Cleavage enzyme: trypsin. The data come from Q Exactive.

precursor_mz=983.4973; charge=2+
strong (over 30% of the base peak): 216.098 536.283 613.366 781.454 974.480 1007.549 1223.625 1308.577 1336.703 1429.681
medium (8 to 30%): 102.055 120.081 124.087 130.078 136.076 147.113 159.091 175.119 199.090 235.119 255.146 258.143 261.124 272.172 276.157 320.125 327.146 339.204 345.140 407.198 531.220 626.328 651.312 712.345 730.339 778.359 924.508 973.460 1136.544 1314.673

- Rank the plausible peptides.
  NTEWVLSEPEPAPLQQK
Match probability: 0.99

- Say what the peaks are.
  * 147.113 = y1
* 613.366 = y5
* 781.454 = y7
* 1007.549 = y9
* 1223.625 = y11
* 1336.703 = y12
* 216.098 = b2
* 345.140 = b3
* 531.220 = b4
* 258.143 = y2-NH3
* 339.204 = int. PLQ
* 102.055 = immonium E
* 159.091 = immonium W

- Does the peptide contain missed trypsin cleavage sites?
  It has none.

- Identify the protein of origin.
  ADP-ribosylation factor GTPase-activating protein 3 (ARFGAP3, A0A8V0YLF1), residues 210 to 226.

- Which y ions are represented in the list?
  y1, y5, y7, y9, y11 and y12.